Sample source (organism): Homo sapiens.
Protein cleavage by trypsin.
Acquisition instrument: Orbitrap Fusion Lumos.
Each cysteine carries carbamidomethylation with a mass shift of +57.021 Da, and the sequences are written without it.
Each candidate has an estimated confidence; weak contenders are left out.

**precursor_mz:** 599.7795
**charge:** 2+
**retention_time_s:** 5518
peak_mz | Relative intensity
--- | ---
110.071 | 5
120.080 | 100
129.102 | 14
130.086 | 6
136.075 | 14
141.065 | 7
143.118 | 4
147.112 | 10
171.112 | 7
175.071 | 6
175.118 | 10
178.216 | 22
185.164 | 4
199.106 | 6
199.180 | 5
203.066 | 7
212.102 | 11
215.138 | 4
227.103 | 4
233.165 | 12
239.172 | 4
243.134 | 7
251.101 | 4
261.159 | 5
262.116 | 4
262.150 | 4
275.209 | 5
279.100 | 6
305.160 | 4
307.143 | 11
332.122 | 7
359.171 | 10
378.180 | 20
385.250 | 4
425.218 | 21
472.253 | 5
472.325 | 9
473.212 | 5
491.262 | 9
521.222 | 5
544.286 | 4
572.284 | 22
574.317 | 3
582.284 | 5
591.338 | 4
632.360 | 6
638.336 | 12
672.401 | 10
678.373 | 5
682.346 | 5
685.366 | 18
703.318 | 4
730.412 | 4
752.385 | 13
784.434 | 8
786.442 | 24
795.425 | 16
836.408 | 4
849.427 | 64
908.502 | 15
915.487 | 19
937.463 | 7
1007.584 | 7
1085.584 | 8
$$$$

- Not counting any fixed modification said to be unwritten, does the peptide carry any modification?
  No modification to report.

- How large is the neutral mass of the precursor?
  The m/z less the proton mass (1.00728), all multiplied by 2, is 1197.544 Da.

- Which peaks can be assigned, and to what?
  147.112 (y1 +K); 307.143 (y2 +C); 378.180 (y3 +A); 491.262 (y4 +L); 638.336 (y5 +F); 849.427 (y7 +PN); 425.218 (y7^2+); 203.066 (b2 +DS); 129.102 (y1-H2O); 130.086 (y1-NH3); 332.122 (b3-H2O); 175.071 (a2); 212.102 (int. PN); 233.165 (int. FL-CO); 261.159 (int. FL); 262.116 (int. NF); 359.171 (int. FPN); 472.253 (int. PNFL); 703.318 (int. PNFLAC); 120.080 (imm(F))

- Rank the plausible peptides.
  #1 DSFPNFLACK [high, 99%]

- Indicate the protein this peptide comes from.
  NADH dehydrogenase [ubiquinone] 1 beta subcomplex subunit 7 (NDUFB7, P17568), residues 72 to 81.

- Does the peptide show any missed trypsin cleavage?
  Missed sites: 0.

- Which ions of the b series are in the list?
  b2.